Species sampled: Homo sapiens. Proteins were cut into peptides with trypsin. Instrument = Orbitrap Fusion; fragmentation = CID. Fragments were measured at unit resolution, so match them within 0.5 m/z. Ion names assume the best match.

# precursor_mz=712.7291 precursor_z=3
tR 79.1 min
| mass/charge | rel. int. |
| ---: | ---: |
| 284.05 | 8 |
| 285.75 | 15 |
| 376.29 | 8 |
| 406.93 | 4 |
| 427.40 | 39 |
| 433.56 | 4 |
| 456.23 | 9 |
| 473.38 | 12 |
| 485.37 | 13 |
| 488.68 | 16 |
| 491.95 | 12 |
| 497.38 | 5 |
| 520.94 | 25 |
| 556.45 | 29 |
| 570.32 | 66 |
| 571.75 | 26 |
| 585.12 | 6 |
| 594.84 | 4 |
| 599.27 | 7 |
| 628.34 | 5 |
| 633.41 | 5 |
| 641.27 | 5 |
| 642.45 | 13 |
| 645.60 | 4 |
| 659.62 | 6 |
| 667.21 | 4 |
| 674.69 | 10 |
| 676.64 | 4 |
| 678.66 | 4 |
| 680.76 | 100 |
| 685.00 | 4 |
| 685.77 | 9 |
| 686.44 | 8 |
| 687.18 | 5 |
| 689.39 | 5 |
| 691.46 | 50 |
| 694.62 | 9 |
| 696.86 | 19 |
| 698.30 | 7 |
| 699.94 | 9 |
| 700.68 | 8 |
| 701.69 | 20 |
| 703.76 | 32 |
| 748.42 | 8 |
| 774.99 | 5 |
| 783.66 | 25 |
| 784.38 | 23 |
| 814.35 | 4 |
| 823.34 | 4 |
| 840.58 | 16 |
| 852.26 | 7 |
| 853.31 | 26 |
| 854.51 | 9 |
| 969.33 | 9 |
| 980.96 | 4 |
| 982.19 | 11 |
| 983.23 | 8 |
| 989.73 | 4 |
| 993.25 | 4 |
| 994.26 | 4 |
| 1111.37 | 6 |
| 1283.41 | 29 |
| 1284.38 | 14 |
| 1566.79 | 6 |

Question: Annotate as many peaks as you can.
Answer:
376.29  y1 +K(+229.16)
473.38  y2 +P
570.32  y3 +P
285.75  y3^2
641.27  y4 +A
853.31  y6 +PD
427.40  y6^2
599.27  b3 +(+229.16)-QLQ
840.58  b5 +LQ
969.33  b6 +E
520.94  b7^2 +A
556.45  b8^2 +A
585.12  b9^2 +G
1283.41  b10 +D
642.45  b10^2
748.42  b12^2 +PD
1566.79  b13 +A
783.66  b13^2
456.23  y2-17
703.76  y12-18^2
633.41  b10-18^2
774.99  b13-18^2
1284.38  b10+i

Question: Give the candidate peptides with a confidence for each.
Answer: {"(+229.16)-QLQLQEAAGDPDAPPK(+229.16)": "99%"}

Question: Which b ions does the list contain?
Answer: b3, b5, b6, b7, b8, b9, b10, b12 and b13.

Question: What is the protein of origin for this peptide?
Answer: Zinc finger TRAF-type-containing protein 1 (ZFTRAF1, P0DTL6), residues 63 to 78.